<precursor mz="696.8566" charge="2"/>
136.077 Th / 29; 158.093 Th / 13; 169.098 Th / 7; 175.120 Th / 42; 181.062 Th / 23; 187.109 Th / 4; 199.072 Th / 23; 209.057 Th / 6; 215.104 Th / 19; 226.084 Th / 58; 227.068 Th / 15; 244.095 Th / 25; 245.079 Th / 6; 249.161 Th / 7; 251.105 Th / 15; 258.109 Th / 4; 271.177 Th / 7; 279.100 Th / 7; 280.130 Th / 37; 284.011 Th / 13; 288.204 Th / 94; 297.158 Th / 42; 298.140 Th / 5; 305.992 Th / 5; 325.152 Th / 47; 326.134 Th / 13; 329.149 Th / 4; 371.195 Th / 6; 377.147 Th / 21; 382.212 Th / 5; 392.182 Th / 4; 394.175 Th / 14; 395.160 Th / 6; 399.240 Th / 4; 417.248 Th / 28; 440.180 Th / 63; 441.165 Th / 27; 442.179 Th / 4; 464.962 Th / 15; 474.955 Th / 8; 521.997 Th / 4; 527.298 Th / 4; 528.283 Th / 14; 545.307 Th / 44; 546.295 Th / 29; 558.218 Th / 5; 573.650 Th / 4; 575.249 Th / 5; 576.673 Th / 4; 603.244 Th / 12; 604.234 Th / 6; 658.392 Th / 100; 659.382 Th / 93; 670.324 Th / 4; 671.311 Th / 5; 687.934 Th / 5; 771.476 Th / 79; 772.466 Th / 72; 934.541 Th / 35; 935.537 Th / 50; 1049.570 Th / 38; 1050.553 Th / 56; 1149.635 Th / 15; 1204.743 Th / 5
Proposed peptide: ENVDYIIQ[+0.9840]ELR
Confidence in the match: 98%
Modified residues: deamidation on Q8; Calculated monoisotopic mass: 1391.6933 Da; Precursor mass error: +3.9 ppm; Bonds covered: 9 of 10; Order not fixed by the main ion series: E1-N2
Peak assignments:
  136.077 immonium Y
  158.093 y1-NH3
  175.120 y1
  187.109 internal VD-CO
  215.104 internal VD
  226.084 b2-H2O
  227.068 b2-NH3
  244.095 b2
  251.105 internal DY-CO
  271.177 y2-NH3
  279.100 internal DY
  288.204 y2
  325.152 b3-H2O
  326.134 b3-NH3
  329.149 internal NVD
  392.182 internal DYI
  399.240 y3-H2O
  417.248 y3
  440.180 b4-H2O
  441.165 b4-NH3
  528.283 y4-H2O
  546.295 y4
  603.244 b5-H2O
  604.234 b5-NH3
  659.382 y5
  772.466 y6
  935.537 y7
  1050.553 y8
  1149.635 y9

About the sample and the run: Sample species: Homo sapiens. The digest was prepared with trypsin. Fragmented by HCD.